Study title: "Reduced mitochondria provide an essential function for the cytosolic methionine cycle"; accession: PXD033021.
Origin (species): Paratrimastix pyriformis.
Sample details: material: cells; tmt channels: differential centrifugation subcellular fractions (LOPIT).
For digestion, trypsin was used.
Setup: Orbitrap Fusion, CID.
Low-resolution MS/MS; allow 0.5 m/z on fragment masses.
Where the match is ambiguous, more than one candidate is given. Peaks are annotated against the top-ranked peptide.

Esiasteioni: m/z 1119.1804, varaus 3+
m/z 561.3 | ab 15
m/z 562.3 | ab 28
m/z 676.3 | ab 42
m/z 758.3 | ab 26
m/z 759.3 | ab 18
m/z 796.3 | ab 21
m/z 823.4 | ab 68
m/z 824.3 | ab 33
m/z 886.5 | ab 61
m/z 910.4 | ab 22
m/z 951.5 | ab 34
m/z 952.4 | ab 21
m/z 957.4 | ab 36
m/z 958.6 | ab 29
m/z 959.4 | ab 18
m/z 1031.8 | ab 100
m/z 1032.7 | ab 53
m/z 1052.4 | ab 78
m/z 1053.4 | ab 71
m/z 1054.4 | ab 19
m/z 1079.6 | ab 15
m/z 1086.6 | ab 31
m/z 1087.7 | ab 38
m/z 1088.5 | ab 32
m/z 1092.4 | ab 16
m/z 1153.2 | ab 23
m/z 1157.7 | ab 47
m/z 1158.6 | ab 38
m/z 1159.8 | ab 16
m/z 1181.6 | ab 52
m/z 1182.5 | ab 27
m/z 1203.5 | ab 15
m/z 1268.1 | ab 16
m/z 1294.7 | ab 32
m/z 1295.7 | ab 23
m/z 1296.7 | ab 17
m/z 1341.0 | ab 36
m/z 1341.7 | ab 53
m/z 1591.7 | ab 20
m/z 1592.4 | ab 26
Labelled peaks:
mz,ion
561.3,y4
562.3,b3
676.3,y5
758.3,b5
796.3,b13^2+
823.4,y6
824.3,y6 isotope
886.5,b6
910.4,b15^2+
951.5,y7
952.4,y7 isotope
957.4,y15^2+ or b7
1031.8,b17^2+
1052.4,y8
1086.6,b8
1157.7,b9
1158.6,b9 isotope
1181.6,y9
1182.5,y9 isotope
1203.5,b20^2+
1294.7,y10
1295.7,y10 isotope
1341.0,b22^2+
Putative IDs:
1. [TMT6plex]-ANM[Oxidation]PVQAEAGDNFDLNELETQFDEQER - 99%
Matched intensity: 65%
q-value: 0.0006
Protein's organism: Paratrimastix pyriformis
Stretches of unproven order: A1-M3, P4-V5, A7-E8, G10-F13, D14-L15, N16-E17, E24-R27